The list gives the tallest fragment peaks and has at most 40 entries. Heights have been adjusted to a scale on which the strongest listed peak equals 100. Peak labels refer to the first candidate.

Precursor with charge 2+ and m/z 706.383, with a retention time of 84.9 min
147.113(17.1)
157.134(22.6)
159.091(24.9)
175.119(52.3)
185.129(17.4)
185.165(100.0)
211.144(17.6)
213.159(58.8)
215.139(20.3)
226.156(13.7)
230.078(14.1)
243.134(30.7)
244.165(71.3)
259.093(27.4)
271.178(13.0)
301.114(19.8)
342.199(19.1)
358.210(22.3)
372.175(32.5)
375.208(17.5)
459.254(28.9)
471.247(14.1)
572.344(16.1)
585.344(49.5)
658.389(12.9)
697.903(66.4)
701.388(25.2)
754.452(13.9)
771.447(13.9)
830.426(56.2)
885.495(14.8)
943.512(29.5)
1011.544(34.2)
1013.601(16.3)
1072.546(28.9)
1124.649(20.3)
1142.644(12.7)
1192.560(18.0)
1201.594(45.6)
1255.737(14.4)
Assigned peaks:
y(1) 147.113
a(2) 157.134
b(2) 185.129
y(2)-H2O 226.156
y(2) 244.165
a(3) 271.178
AND internal 301.114
y(3) 375.208
y(5) 585.344
y(7) 771.447
y(8) 885.495
Leading candidate: LANDLNSVPIMPK
Assignment confidence: firm, 99%
Modified residues: none
Molecular formula: C62H106N16O19S
Monoisotopic mass: 1410.7541 Da
Explained intensity: 24%
Cleavages seen: 7 of 12
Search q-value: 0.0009
Species: Cupriavidus metallidurans
Specificity: one end was not made by the enzyme
Order taken from the database: L1-A2, N3-L5, S7-V8, P9-I10

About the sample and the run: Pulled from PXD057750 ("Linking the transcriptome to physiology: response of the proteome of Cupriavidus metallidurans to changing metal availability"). Sample: Cupriavidus metallidurans CH34. The sample: medium: Tris-buffered mineral salt medium with sodium gluconate. The protease used was trypsin. Mass spectrometer Orbitrap Exploris 480, fragmentation HCD.